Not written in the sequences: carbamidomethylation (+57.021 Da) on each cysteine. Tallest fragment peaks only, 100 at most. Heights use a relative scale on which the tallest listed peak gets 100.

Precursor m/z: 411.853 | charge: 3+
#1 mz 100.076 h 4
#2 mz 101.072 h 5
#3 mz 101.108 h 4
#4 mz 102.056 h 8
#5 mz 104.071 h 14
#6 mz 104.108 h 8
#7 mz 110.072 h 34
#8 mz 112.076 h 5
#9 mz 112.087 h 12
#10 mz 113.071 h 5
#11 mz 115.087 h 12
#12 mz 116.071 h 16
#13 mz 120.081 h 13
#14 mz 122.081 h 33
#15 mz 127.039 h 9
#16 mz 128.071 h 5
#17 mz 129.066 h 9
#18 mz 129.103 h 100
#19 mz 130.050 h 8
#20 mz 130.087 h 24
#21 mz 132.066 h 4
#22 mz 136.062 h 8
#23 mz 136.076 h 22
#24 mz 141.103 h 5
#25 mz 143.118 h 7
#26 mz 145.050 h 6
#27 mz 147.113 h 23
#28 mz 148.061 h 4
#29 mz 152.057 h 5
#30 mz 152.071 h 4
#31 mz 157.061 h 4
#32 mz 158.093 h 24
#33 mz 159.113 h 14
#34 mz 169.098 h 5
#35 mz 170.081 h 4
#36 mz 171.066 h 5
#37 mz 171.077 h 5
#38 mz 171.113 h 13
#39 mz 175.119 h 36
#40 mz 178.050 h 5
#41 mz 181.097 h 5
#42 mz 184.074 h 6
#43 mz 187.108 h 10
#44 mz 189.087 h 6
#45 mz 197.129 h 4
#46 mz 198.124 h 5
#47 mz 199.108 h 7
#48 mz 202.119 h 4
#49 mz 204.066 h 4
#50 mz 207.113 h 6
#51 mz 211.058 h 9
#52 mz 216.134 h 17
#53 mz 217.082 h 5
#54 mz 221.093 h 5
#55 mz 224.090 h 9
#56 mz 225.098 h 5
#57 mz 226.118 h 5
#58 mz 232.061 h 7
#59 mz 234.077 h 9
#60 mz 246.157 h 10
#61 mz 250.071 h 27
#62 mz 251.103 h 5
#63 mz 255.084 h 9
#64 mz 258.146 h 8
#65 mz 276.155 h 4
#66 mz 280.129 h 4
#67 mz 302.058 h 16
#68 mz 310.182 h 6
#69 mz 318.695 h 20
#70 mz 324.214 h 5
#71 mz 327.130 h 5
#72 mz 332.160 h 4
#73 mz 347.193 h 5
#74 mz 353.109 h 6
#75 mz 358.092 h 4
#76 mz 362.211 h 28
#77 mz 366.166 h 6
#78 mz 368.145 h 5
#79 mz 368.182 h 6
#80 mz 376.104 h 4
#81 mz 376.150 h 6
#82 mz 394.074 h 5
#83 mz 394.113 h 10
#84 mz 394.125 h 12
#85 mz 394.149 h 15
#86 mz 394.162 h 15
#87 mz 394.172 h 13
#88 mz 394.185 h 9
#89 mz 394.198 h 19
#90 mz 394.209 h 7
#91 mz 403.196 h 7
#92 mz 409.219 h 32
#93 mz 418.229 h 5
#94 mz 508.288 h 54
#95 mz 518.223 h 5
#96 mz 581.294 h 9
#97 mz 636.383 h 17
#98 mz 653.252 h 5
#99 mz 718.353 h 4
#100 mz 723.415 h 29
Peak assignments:
147.11 y1+
276.16 y2+
347.19 y3+
418.23 y4+
581.29 y5+
718.35 y6+
403.20 y7++
518.22 y9++
199.11 b2+
653.25 b6+
327.13 b6++
129.10 y1-H2O+
130.09 y1-NH3+
258.15 y2-H2O+
181.10 b2-H2O+
171.11 a2+
101.11 immonium K
102.06 immonium E
110.07 immonium H
136.08 immonium Y
Peptide: PTDDSHYAAEK
Match confidence: 0.99
Other candidates: none
Mods: none | Cleavages seen: 8 of 10 | From protein: Glucan 1,3-beta-glucosidase (BGL2, P15703) | Species: Saccharomyces cerevisiae | Precursor neutral mass: 1232.537 Da | Order not shown by the fragments: P1-T2

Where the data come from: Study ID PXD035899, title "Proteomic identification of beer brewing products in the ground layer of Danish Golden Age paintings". The digesting enzyme was trypsin. The spectra come from Q Exactive HF, and fragmentation was by HCD.